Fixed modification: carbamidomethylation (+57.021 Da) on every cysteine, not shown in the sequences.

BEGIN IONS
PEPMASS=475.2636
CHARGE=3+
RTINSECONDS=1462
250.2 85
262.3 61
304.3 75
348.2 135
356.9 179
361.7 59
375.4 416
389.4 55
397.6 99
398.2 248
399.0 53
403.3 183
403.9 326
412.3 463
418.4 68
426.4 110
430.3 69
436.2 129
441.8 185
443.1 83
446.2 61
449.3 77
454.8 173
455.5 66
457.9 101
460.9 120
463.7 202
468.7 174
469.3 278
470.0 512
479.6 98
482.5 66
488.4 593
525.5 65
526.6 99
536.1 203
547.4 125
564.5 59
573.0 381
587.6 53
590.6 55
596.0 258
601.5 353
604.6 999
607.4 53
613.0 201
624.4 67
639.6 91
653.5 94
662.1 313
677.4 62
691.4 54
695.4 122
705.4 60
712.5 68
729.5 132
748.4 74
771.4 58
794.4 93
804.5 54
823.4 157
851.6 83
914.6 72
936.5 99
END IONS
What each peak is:
ion	m/z
y2	262.3
y3	375.4
y4	488.4
y5	601.5
y6	729.5
y8	914.6
y8^2+	457.9
y9^2+	536.1
y10^2+	604.6
y11^2+	662.1
y11^3+	441.8
b6	695.4
b6^2+	348.2
b7	823.4
b7^2+	412.3
b8	936.5
b8^2+	468.7
b9^2+	525.5
y6-NH3	712.5
b6-H2O	677.4
b10-H2O^2+	573.0
b7-H2O^2+ or y10^3+	403.3
Possible sequences:
1. TDHRGQQLILSR, near certain, 99%
Mass error: -0.1 ppm | Intensity explained: 52% | Precursor neutral mass: 1422.769 Da | Order not shown by the fragments: G5-Q6, S11-R12

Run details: The sample: run type: fraction series; organism: Candidatus Nanohaloarchaeum antarcticus with Halorubrum lacusprofundi (enrichment co-culture); material: cells (whole cell protein extract); extract: SDS-PAGE gel slice, in-gel trypsin digest; fraction: gel slice 52-95 kDa. Protease for the digest: trypsin. Measurements were performed with Orbitrap Fusion Lumos as the instrument. The fragment scans are low resolution (about ±0.5 m/z).